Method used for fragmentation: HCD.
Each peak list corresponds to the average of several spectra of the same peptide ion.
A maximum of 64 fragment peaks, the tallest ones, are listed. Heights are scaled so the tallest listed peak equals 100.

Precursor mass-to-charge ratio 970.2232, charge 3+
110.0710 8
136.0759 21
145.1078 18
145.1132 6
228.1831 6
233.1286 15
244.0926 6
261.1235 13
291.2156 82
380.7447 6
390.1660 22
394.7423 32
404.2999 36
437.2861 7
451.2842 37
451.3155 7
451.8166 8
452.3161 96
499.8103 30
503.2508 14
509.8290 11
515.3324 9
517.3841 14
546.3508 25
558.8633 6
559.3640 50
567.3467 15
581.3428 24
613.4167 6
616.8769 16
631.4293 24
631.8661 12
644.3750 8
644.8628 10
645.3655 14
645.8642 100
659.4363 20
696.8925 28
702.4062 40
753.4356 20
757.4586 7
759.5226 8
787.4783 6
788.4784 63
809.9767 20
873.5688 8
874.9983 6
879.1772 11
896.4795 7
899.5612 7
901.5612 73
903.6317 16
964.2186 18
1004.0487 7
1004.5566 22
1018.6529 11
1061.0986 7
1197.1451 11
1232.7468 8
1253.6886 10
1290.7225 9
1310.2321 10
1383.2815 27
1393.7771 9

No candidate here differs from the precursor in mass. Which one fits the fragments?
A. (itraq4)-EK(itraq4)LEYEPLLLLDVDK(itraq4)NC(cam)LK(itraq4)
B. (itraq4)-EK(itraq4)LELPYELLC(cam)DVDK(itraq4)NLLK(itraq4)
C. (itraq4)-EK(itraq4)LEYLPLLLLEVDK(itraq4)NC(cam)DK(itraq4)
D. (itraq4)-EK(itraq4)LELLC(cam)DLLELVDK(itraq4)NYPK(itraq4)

The answer is (itraq4)-EK(itraq4)LELPYELLC(cam)DVDK(itraq4)NLLK(itraq4), option B.

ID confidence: near certain
Fragment assignments: {"291.22": "y1", "404.30": "y2", "517.38": "y3", "631.43": "y4", "903.63": "y5", "452.32": "y5(2+)", "1018.65": "y6", "509.83": "y6(2+)", "559.36": "y7(2+)", "1232.75": "y8", "616.88": "y8(2+)", "696.89": "y9(2+)", "753.44": "y10(2+)", "809.98": "y11(2+)", "1004.56": "y14(2+)", "1061.10": "y15(2+)", "879.18": "y18(3+)", "546.35": "b2", "659.44": "b3", "788.48": "b4", "394.74": "b4(2+)", "901.56": "b5", "451.28": "b5(2+)", "499.81": "b6(2+)", "581.34": "b7(2+)", "1290.72": "b8", "645.86": "b8(2+)", "702.41": "b9(2+)", "896.48": "b12(2+)", "613.42": "y4-H2O", "873.57": "a5", "964.22": "parent-H2O(3+)", "233.13": "int PY-CO", "261.12": "int PY", "390.17": "int PYE", "503.25": "int ELPY", "515.33": "int K(itraq4)LE", "136.08": "imm. Y", "145.11": "cleaved tag"}